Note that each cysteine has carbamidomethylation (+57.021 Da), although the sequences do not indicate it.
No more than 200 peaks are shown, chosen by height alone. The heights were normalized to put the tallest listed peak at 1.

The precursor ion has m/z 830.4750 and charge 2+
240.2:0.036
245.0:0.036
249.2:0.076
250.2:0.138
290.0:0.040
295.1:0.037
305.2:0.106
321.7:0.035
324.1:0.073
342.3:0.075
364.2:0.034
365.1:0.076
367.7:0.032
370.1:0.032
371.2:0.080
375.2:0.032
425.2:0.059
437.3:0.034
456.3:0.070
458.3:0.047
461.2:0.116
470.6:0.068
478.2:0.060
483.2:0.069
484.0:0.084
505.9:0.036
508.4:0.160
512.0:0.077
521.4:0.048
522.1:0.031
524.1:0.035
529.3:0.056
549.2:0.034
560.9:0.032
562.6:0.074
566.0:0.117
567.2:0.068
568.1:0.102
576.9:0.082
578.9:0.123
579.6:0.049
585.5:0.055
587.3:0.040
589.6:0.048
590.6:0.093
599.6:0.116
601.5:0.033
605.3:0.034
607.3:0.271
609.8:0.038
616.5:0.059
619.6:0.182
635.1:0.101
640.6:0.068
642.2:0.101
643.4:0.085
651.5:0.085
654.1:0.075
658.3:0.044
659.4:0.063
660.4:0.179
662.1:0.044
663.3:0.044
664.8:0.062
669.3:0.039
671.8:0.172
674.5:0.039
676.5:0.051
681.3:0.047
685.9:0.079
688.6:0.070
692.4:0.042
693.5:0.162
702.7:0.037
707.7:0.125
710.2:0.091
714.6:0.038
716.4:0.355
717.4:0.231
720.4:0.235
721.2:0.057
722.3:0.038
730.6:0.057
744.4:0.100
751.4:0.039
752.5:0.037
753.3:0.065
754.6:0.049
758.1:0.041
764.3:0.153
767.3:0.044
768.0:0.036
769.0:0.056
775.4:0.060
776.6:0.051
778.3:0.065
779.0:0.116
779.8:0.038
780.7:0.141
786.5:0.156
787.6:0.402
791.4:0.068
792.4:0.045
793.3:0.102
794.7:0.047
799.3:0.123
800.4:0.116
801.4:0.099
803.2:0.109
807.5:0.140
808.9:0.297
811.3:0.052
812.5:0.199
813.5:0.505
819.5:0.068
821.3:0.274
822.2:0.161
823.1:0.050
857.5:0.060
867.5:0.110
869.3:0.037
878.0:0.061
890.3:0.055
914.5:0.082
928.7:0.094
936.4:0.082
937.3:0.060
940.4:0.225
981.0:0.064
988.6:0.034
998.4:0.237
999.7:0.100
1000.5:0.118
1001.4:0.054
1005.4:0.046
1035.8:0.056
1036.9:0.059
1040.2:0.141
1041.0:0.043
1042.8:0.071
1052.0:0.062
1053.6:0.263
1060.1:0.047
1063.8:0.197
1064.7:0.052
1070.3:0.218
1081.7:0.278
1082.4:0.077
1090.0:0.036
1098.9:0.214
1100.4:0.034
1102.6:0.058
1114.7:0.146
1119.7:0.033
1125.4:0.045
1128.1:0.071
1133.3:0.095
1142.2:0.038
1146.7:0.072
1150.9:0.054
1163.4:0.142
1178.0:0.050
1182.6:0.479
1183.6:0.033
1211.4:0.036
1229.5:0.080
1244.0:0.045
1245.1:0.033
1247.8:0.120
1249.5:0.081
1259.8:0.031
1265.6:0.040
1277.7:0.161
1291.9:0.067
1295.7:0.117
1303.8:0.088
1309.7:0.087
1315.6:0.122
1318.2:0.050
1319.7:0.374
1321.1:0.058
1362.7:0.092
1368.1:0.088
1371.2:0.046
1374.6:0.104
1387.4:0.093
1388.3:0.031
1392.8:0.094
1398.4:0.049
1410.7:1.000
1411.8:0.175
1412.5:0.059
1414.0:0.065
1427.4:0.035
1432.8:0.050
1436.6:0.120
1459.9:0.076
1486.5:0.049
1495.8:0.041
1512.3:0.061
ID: NIIHELFLTTLDPK(+6) (99%)
Formula: C71[13C]6H124N18O22; Calculated mass: 1658.9339 Da; Mass error: +0.9 ppm; Matched intensity: 25%; Protein's organism: Mus musculus; Observed mass: 1658.935 Da; Order not fixed by the main ion series: N1-I2, L8-T9, T10-L11, P13-K14
Fragment assignments:
m/z 250.2: y2
m/z 324.1: b3-NH3
m/z 365.1: y3
m/z 461.2: b4-NH3 or y4-NH3
m/z 607.3: b5
m/z 660.4: y11++
m/z 692.4: a6
m/z 720.4: b6
m/z 721.2: b6 13C
m/z 775.4: y7-H2O
m/z 793.3: y7
m/z 821.3: precursor-H2O++
m/z 867.5: b7
m/z 940.4: y8
m/z 1053.6: y9
m/z 1081.7: b9
m/z 1182.6: y10
m/z 1183.6: y10 13C
m/z 1277.7: b11-H2O
m/z 1295.7: b11
m/z 1319.7: y11
m/z 1410.7: b12
m/z 1411.8: b12 13C
m/z 1432.8: y12

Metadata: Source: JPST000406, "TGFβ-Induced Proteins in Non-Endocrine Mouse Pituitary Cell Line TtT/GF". The sample analysed here came from Mus musculus. Recorded for this sample: strain: TtT/GF; material: cultured cells; silac mix: vehicle (light) and TGFβ (heavy); fraction: fraction 8. The peptides result from digestion with trypsin. The mass spectrometer was LTQ Orbitrap. Low-resolution MS/MS; allow 0.5 m/z on fragment masses.